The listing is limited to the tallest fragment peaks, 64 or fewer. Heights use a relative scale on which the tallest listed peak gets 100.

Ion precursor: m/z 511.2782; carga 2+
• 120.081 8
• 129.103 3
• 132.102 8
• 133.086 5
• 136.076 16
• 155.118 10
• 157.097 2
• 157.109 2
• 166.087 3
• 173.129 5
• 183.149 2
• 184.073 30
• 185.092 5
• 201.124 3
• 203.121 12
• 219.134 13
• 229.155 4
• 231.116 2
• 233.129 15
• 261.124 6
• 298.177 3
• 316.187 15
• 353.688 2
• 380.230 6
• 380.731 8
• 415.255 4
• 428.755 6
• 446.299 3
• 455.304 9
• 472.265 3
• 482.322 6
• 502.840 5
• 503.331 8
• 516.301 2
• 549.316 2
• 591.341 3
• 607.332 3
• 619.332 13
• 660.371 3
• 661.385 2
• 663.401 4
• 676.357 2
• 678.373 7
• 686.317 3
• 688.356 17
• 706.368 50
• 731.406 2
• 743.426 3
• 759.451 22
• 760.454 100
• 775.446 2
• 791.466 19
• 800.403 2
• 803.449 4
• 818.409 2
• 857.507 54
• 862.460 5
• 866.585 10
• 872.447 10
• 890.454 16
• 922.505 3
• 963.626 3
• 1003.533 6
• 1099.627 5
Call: RPAFFSPSL (99%)
Mods: none; Monoisotopic mass: 1020.5393 Da; Error: +2.5 ppm; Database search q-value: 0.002; Protein match: Uncharacterized protein KIAA0930 (KIAA0930, Q6ICG6); Order not shown by the fragments: R1-F4
Annotated peaks: imm. F 120.081, y1 132.102, y2-18 201.124, y2 219.134, y3-18 298.177, y3 316.187, b6^2 353.688, b4 472.265, a5 591.341, b5 619.332, a6 678.373, b6-18 688.356, b6 706.368, a8 862.460, b8-18 872.447, b8 890.454

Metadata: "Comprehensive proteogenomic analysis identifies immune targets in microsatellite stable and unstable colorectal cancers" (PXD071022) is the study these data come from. Species of origin: Homo sapiens. Recorded for this sample: material: primary tumor tissue (colon); clinical group: colorectal adenocarcinoma; extract: HLA class I peptides (W6/32 immunoprecipitation). Digestion: none; peptides measured without protease treatment. The mass spectrometer used for acquisition was Orbitrap Ascend.